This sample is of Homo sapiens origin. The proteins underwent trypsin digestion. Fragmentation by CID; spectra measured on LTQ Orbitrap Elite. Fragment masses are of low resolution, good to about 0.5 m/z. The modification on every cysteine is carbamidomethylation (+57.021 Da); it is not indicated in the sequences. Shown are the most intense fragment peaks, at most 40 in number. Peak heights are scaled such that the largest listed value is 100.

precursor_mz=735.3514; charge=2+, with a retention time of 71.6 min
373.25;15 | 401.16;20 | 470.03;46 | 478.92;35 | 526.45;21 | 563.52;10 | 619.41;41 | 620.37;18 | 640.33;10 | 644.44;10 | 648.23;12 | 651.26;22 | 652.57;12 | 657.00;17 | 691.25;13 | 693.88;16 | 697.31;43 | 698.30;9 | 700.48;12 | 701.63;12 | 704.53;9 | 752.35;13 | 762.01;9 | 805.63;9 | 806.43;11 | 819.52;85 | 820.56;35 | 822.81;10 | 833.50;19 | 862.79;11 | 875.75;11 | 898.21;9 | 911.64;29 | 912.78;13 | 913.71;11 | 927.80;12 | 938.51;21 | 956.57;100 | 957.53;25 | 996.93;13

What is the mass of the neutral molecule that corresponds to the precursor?
First m/z − 1.00728, then × 2: 1468.688 Da.

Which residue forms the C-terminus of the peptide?
Arginine, i.e. R.

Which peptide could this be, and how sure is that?
(fo)-EGWIHTVCINGR - 0.90

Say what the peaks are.
619.41: y(5), 819.52: y(7), 956.57: y(8), 478.92: y(8)^2, 657.00: y(11)^2, 401.16: b(3), 651.26: b(5), 752.35: b(6), 938.51: y(8)-H2O, 470.03: y(8)-H2O^2, 833.50: b(7)-H2O, 373.25: a(3), 620.37: y(5) isotope, 820.56: y(7) isotope, 957.53: y(8) isotope

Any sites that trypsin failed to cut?
Missed sites: 0.

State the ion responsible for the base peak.
At m/z 956.57 the ion is y(8), which denotes the last 8 residues (HTVCINGR), charge 1+.

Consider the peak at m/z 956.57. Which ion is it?
The m/z 956.57 peak is y(8), meaning the last 8 residues (HTVCINGR), charge 1+.